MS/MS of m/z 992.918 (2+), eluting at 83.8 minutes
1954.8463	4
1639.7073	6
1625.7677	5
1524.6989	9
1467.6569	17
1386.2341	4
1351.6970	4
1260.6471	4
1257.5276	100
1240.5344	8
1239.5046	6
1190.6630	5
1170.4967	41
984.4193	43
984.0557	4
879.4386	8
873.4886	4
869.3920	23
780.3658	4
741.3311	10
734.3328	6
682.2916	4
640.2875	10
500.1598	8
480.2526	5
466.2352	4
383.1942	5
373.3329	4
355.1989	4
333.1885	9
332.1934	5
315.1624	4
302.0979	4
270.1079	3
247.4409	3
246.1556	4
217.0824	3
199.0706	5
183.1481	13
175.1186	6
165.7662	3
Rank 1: ESEDGPVSWDQTC(+71.04)FSAR
Assignment confidence: leaning, 65%
Labelled peaks: {"175.1186": "y1", "246.1556": "y2", "333.1885": "y3", "480.2526": "y4", "1467.6569": "y12", "734.3328": "y12^2", "1524.6989": "y13", "1639.7073": "y14", "217.0824": "b2", "199.0706": "b2-H2O", "500.1598": "b5-H2O", "984.4193": "p-NH3^2", "270.1079": "int. DGP", "302.0979": "int. EDG"}

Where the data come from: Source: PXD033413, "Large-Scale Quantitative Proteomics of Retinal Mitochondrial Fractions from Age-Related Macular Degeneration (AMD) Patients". organism=Homo sapiens. Conditions of this sample: material: retinal pigment epithelium, organelle-enriched fraction; clinical group: early AMD (Minnesota Grading System stage 2). The proteins underwent trypsin digestion. Instrument used: Orbitrap Fusion Lumos.